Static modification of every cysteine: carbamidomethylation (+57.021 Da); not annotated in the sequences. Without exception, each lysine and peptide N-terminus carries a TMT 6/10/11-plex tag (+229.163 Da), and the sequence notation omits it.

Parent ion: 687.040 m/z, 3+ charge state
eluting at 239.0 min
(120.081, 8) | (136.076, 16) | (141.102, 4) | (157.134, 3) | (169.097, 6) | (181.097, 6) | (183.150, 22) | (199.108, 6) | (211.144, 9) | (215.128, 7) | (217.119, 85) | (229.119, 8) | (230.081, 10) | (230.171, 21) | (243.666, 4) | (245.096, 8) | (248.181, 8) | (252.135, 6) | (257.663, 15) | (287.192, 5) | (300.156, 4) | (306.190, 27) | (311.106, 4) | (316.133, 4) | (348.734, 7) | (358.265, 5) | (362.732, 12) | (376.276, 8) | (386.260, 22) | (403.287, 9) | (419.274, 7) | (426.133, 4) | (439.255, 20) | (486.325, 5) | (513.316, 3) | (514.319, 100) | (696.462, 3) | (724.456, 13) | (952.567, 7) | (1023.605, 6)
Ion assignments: {"217.12": "y2 +PT", "287.19": "b1 +G", "386.26": "b2 +V", "514.32": "b3 +Q", "724.46": "b5 +PL", "952.57": "b7 +LD", "1023.61": "b8 +A", "199.11": "y2-18", "358.27": "a2", "486.33": "a3", "696.46": "a5", "141.10": "int(PA-28)", "169.10": "int(PA)", "183.15": "int(PL-28)", "211.14": "int(PL)", "229.12": "int(LD)", "245.10": "int(M(+15.99)P)", "300.16": "int(LDA)", "311.11": "int(YM(+15.99))", "316.13": "int(M(+15.99)PA)", "426.13": "int(DYM(+15.99))", "439.26": "int(PLLD)", "136.08": "Imm-Y", "230.17": "whole tag"}
Putative peptide: GVQPLLDAIIDYM(+15.99)PAPT
How sure: 90%
Cleavages seen: 7 of 16 | Protein match: Tr-type G domain-containing protein (EHUX00137_LOCUS10795, A0A7S3RYX1) | Observed mass: 2058.098 Da | Cleavage: one end was not made by the enzyme

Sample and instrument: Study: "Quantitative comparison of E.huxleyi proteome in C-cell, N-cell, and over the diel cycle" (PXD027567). The origin of the sample is Emiliania huxleyi. Quantitative TMT proteomics of whole-cell Emiliania huxleyi proteome over a 24 hour light/dark cycle, and comparing calcifying C-cells with non-calcifying N-cells. The design samples time points across the diel cycle. The protease here was trypsin. Instrument: Q Exactive HF, HCD.